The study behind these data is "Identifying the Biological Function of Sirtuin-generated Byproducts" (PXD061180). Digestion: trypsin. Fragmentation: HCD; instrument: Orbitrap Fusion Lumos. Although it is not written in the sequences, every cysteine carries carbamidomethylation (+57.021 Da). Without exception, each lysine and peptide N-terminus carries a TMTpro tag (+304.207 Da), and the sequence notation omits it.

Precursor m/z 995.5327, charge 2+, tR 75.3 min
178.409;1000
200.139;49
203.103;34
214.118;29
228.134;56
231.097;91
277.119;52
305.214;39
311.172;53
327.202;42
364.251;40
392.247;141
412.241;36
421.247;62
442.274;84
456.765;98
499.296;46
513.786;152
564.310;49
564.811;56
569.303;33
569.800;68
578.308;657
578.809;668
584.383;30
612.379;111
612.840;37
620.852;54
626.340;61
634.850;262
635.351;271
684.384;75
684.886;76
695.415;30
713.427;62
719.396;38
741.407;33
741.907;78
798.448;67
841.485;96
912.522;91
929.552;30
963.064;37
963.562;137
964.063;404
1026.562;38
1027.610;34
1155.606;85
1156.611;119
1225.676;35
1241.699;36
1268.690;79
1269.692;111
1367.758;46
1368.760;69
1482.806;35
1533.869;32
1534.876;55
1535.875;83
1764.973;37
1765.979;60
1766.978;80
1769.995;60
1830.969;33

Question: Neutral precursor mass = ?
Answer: The m/z less the proton mass (1.00728), all multiplied by 2, is 1989.051 Da.

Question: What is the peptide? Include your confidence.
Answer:
- HGITQANELVNLTEF	very high, 99%

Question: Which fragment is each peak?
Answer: 578.81 b8 2+ isotope | 578.31 b8 2+ | 635.35 b9 2+ isotope | 634.85 b9 2+ | 513.79 b7 2+ | 1156.61 b8 isotope | 612.38 b3 | 1269.69 b9 isotope | 841.49 b5 | 912.52 b6 | 1155.61 b8 | 442.27 b1 | 1268.69 b9 | 684.89 b10 2+ isotope | 684.38 b10 2+ | 1368.76 b10 isotope | 569.80 b8-NH3 2+ | 713.43 b4 | 626.34 b9-NH3 2+ | 277.12 y2-H2O | 499.30 b2 | 1367.76 b10 | 327.20 int(LVN) | 305.21 tag ion | 1026.56 b7 | 569.30 b8-H2O 2+ | 741.41 b11 2+ | 584.38 a3 | 695.42 b4-H2O

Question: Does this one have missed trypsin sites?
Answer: Missed cleavages: none.

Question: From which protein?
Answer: Exportin-2 (CSE1L, P55060), residues 446 to 460.